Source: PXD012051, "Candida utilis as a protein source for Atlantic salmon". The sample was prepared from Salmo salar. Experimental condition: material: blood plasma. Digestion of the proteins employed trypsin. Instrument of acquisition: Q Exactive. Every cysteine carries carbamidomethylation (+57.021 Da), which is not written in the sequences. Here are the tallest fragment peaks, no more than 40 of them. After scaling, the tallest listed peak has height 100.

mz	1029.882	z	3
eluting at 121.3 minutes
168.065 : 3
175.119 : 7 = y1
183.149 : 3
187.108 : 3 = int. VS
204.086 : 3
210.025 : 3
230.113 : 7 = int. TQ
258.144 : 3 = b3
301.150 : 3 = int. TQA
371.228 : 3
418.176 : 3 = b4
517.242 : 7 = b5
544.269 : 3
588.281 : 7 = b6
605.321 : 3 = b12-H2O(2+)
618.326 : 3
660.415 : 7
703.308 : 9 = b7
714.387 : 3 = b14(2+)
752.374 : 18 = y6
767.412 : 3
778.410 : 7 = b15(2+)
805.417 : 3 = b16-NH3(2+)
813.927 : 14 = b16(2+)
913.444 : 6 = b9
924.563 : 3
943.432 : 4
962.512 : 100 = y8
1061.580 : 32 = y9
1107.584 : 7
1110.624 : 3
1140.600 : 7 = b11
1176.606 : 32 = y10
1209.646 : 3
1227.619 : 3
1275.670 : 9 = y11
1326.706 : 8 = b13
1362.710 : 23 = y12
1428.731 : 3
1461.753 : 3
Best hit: SGICVADPIKVSVTQAVSVDVPLPYSMVR
Reliability: 99%
PTMs: only the fixed ones; Chemical formula: C136H227N35O42S2; Monoisotopic mass: 3086.6144 Da; Explained intensity: 84%; Cleavages seen: 18 of 28; From protein: Complement C5 isoform X1 (c5, A0A1S3PRG9); Neutral mass: 3086.624 Da